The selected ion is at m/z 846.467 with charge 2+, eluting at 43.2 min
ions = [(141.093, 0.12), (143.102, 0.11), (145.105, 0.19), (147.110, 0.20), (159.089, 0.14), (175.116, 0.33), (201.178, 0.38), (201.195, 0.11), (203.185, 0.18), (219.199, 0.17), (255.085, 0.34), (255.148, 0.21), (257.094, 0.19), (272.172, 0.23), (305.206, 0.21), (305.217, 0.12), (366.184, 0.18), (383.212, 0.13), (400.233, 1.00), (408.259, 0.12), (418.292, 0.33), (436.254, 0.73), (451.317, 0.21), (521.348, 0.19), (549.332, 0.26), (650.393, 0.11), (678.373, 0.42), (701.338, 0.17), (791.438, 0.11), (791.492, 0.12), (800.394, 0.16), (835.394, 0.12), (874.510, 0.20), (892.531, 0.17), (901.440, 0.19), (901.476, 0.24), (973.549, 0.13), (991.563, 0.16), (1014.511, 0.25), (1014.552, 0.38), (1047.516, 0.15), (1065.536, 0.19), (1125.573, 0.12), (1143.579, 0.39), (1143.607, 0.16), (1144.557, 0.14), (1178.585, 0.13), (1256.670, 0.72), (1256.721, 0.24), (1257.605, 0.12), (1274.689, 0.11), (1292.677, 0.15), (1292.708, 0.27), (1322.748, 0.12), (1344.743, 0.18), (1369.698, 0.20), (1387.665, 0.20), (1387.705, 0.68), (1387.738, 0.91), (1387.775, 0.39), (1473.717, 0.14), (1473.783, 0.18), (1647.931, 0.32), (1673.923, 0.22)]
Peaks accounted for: 175.116 [y1], 255.148 [y2-17], 272.172 [y2], 400.233 [y3], 408.259 [a1], 436.254 [b1], 521.348 [a2], 549.332 [b2], 650.393 [a3], 678.373 [b3], 701.338 [y5], 800.394 [y6], 874.510 [b5-18], 901.440 [y7], 991.563 [b6], 1014.552 [y8], 1125.573 [y9-18], 1143.579 [y9], 1256.670 [y10], 1274.689 [b8-18], 1292.677 [b8]
Putative peptide: (itraq8)-MLEITVWDQPR [strong]
Molecular formula: C69[13C]7H122N19[15N]O21S; Calculated mass: 1690.9019 Da; Explained intensity: 40%; Backbone bonds with an ion: 9 of 10; Protein: Regulating synaptic membrane exocytosis 1 (RIMS1, A0ABI7Y098); Protein's organism: Felis catus; Observed mass: 1690.919 Da; Order not fixed by the main ion series: W7-D8

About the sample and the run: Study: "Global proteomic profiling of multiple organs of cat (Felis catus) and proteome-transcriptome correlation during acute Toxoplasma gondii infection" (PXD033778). Species: Felis catus. Sample conditions: time: 7 days post-infection. Digestion was done with trypsin. The instrument was TripleTOF 5600.